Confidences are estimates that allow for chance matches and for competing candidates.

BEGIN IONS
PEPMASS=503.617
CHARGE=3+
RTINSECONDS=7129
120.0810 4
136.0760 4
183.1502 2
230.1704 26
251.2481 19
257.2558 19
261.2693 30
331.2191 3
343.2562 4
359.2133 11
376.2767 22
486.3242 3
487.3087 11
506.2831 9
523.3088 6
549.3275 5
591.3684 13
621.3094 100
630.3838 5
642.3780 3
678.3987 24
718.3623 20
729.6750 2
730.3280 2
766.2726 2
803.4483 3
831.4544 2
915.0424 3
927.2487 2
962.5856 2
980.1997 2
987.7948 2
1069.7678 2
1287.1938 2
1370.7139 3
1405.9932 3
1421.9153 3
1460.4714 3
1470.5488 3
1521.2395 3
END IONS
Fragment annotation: 376.2767 [y1 +K[+229.1629]], 591.3684 [y3 +SQ], 678.3987 [y4 +S], 359.2133 [b1 +[+229.1629]-E], 506.2831 [b2 +F], 621.3094 [b3 +D], 718.3623 [b4 +P], 831.4544 [b5 +L], 486.3242 [y2-H2O], 487.3087 [y2-NH3], 331.2191 [a1], 803.4483 [a5], 120.0810 [imm. F], 230.1704 [cleaved tag]
Assignment: [+229.1629]-EFDPLSSQK[+229.1629], 99%
Share of listed intensity explained: 65% | Cleavages seen: 7 of 8 | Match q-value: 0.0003 | Protein: Protein TFG (MGAL_10B091861, A0A8B6E2S6) | Species: Mytilus galloprovincialis

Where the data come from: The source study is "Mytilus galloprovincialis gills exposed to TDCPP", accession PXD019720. Source organism: Mytilus galloprovincialis. Experimental condition: run type: fraction series; material: gills; mixed conditions: control, solvent control (acetone) and TDCPP 10 µg/L at 7 and 28 days; extract: high pH reversed-phase peptide fraction; fraction: fraction 4. Enzyme used for proteolysis: trypsin. The mass spectrometer used for acquisition was LTQ Orbitrap Elite.